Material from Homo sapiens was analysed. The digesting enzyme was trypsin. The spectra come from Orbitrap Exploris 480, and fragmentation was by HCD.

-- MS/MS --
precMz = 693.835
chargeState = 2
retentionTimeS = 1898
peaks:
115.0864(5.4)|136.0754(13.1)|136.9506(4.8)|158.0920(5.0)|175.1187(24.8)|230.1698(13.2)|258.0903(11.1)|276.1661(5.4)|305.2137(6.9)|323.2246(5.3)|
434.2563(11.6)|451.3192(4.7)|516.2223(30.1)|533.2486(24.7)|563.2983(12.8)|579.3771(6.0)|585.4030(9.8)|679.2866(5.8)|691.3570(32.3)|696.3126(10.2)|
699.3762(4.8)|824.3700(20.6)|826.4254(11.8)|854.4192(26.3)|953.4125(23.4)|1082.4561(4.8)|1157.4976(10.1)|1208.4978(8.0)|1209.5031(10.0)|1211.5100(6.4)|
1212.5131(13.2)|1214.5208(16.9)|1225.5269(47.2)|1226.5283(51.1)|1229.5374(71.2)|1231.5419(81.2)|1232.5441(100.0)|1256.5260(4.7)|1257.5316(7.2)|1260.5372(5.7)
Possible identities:
#1 [+304.2071]-EEQYPC[+57.0215]TR (prob. 0.99)
Modified residues: a TMTpro tag on the N-terminus and carbamidomethylation on C6
Elemental formula: C52[13C]7H92N14[15N]2O20S
Calculated mass: 1385.6570 Da
Matched intensity: 34%
Backbone bonds with an ion: 6 of 7
Residues the ladder does not order: P5-C6
Labelled peaks: immonium Y = 136.08, y1-NH3 = 158.09, y1 = 175.12, y2 = 276.17, tag ion = 305.21, b1 = 434.26, y4-NH3 = 516.22, y4 = 533.25, b2 = 563.30, y5-NH3 = 679.29, b3 = 691.36, y5 = 696.31, y6 = 824.37, a4 = 826.43, b4 = 854.42, y7 = 953.41